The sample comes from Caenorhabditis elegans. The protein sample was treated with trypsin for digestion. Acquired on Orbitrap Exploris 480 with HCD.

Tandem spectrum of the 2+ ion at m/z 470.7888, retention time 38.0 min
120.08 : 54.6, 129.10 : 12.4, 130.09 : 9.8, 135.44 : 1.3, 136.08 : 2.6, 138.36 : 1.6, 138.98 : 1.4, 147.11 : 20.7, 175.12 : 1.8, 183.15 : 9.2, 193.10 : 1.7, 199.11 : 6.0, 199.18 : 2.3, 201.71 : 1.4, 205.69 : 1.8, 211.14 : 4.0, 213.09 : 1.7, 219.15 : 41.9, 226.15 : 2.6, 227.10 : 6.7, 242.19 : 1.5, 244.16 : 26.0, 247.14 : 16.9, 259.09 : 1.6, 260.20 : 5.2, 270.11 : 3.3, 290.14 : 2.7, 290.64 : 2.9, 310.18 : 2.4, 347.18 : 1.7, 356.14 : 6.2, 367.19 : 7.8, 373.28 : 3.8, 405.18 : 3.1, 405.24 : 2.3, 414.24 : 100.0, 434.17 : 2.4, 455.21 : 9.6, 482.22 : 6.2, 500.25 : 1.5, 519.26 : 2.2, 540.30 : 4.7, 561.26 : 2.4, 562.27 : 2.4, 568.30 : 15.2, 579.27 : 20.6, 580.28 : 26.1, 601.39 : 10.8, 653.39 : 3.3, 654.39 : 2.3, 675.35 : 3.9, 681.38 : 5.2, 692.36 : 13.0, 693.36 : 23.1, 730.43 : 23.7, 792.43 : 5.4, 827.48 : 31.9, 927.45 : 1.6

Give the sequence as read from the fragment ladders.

With a charge of 2+, the precursor at m/z 470.7888 amounts to 939.563 Da as a neutral molecule.

y ions, from the C-terminus, starting at water plus a proton (19.018):
y1 147.11: +128.09 = K
y2 260.20: +113.09 = L/I
y3 373.28: +113.08 = L/I
y5 601.39: +228.11 = a gap, perhaps D + L/I, or E + V, or M + P
y6 730.43: +129.04 = E
y7 827.48: +97.05 = P
MH+ - last y ion: 113.09 = L/I

The b ladder begins at 1.007 (a proton) and is read from the N-terminus:
b2 211.14: +210.13 = a gap, perhaps L/I + P
b(n) 568.30: +357.16 = unidentified residues
b(n) 681.38: +113.08 = L/I
Remaining mass between the last b ion and MH+ - H2O: 241.18 = a gap, perhaps K + L/I

From these steps alone: LPE<gap 228.11>LLK. Each L may be isoleucine.

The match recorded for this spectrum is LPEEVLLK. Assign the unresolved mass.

- EV: calculated 228.111, observed 228.11
The whole peptide comes to 939.564 Da, against 939.563 measured.

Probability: 99%
Fragment matches:
129.10  y1-H2O
130.09  y1-NH3
147.11  y1
183.15  a2
199.11  int. PE-CO
211.14  b2
227.10  int. PE
242.19  y2-H2O
259.09  int. EE
260.20  y2
356.14  int. PEE
373.28  y3
405.24  y7-H2O++
414.24  y7++
455.21  int. PEEV
540.30  a5
568.30  b5
601.39  y5
681.38  b6
730.43  y6
827.48  y7